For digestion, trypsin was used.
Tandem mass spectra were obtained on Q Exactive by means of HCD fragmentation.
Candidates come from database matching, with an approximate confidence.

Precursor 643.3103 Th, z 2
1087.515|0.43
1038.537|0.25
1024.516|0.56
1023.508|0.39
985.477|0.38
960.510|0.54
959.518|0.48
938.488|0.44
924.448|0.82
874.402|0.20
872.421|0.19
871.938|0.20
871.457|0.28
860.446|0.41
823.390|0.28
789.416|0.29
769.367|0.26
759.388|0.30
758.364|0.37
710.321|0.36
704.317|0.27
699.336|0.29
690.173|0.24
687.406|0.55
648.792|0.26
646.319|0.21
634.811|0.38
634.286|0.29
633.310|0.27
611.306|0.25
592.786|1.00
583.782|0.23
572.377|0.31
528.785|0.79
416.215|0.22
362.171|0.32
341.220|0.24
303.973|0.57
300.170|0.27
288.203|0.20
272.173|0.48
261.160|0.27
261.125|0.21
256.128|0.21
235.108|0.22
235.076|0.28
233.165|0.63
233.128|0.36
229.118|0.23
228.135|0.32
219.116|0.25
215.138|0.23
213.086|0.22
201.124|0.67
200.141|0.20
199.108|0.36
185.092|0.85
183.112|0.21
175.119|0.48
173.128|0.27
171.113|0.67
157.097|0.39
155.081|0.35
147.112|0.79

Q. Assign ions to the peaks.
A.
| m/z | ion |
|---|---|
| 147.112 | y1 |
| 416.215 | y4 |
| 710.321 | y6 |
| 924.448 | y8 |
| 1087.515 | y9 |
| 592.786 | y10(2+) |
| 199.108 | b2 |
| 362.171 | b3 |
| 646.319 | y6-64 |
| 860.446 | y8-64 |
| 1023.508 | y9-64 |
| 583.782 | y10-18(2+) |
| 171.113 | a2 |

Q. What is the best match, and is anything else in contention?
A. TPYTIM[Oxidation]FGPDK 99%

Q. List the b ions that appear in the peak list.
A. b2 and b3.

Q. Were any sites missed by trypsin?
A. Zero.

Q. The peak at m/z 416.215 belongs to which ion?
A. At m/z 416.215: y4, corresponding to the last 4 residues (GPDK), charge 1+.

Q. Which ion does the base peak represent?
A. The ion observed at m/z 592.786 is y10(2+). It represents the last 10 residues (PYTIMFGPDK), charge 2+.